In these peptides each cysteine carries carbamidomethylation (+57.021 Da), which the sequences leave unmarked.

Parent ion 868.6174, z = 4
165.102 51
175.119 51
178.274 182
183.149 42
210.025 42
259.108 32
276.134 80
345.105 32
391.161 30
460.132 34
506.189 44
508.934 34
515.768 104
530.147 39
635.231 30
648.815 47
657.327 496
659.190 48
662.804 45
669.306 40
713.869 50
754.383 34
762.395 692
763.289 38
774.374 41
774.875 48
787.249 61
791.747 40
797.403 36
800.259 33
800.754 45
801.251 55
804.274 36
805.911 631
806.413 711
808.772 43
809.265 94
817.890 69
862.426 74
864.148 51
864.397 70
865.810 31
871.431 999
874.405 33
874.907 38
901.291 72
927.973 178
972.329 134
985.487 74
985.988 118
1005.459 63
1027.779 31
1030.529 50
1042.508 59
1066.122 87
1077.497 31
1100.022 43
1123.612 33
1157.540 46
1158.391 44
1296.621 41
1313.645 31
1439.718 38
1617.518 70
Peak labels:
y1 +R	175.119
y8	1030.529
y8^2+	515.768
y11 +PAD	1313.645
y11^2+	657.327
y12^2+ +L	713.869
y13^2+ +P	762.395
y14^2+ +S	805.911
y15^2+ +M	871.431
y16^2+ +I	927.973
y17^2+ +D	985.487
y18^2+ +N	1042.508
y19^2+ +D	1100.022
y20^2+ +D	1157.540
y27^3+	1027.779
y28^3+ +D	1066.122
b2 +FQ	276.134
b3 +D	391.161
b4 +D	506.189
b5 +E[Cation:Al]	659.190
b6 +Q	787.249
b7 +N	901.291
b8 +A	972.329
b10 +GE	1158.391
b14	1617.518
y11-NH3	1296.621
y11-NH3^2+	648.815
y14-NH3^2+	797.403
y15-H2O^2+	862.426
b2-NH3	259.108
internal DDN	345.105
internal DDND	460.132
y14^2+ 13C	806.413
y17^2+ 13C	985.988
Ranked matches: {"FQDDEQNAGEDDNDIMSPLPADEEAELQRR with an aluminium ion in place of three protons (+23.958 Da) (unlocalised)": 0.90}
Taxon: Saccharomyces cerevisiae

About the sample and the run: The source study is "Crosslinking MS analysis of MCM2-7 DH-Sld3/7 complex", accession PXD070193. The sample analysed here came from Saccharomyces cerevisiae. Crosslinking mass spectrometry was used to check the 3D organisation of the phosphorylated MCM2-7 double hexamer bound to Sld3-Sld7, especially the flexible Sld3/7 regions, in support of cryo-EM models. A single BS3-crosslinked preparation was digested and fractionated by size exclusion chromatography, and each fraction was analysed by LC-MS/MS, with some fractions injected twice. The sample: run type: fraction series; material: purified MCM2-7 double hexamer-Sld3/Sld7 protein complex; treatment: BS3 crosslinking; dose: 5 mM BS3; extract: tryptic peptides, size exclusion enriched crosslinked peptides; fraction: SEC fraction 7. The peptides result from digestion with trypsin. Instrument | Orbitrap Fusion Lumos.